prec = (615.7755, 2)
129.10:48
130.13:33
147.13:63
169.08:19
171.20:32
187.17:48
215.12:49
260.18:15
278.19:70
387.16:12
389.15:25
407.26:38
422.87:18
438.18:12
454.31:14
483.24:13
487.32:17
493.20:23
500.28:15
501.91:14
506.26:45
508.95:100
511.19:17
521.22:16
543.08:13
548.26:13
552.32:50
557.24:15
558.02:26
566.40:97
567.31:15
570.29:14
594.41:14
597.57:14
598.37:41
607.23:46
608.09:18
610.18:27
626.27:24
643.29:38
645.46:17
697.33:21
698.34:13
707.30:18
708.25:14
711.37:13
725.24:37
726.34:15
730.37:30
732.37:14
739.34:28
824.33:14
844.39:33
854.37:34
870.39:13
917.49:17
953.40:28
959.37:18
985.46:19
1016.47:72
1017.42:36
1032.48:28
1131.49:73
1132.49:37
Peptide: VDGDNSHVEMK, 0.99
Backbone bonds with an ion: 10 of 10 | Protein: Transferrin receptor protein 1 (Tfrc, Q62351) | Precursor neutral mass: 1229.536 Da
Labelled peaks: 147.13 (y1 +K), 278.19 (y2 +M), 407.26 (y3 +E), 506.26 (y4 +V), 643.29 (y5 +H), 730.37 (y6 +S), 844.39 (y7 +N), 422.87 (y7^2), 959.37 (y8 +D), 1016.47 (y9 +G), 508.95 (y9^2), 1131.49 (y10 +D), 566.40 (y10^2), 215.12 (b2 +VD), 387.16 (b4 +GD), 725.24 (b7 +NSH), 824.33 (b8 +V), 953.40 (b9 +E), 129.10 (y1-H2O), 260.18 (y2-H2O), 389.15 (y3-H2O), 626.27 (y5-NH3), 483.24 (b5-H2O), 570.29 (b6-H2O), 707.30 (b7-H2O), 187.17 (a2), 697.33 (a7), 726.34 (b7 M+1), 1017.42 (y9 M+1), 1132.49 (y10 M+1)

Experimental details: The origin of the sample is Mus musculus. Experimental condition: material: pancreatic cancer cells; genotype: wild type (parental); extract: cell surface biotinylation enrichment. The sample was digested using trypsin. Recorded with HCD fragmentation (instrument: Orbitrap Fusion Lumos). Low-resolution MS/MS; allow 0.5 m/z on fragment masses.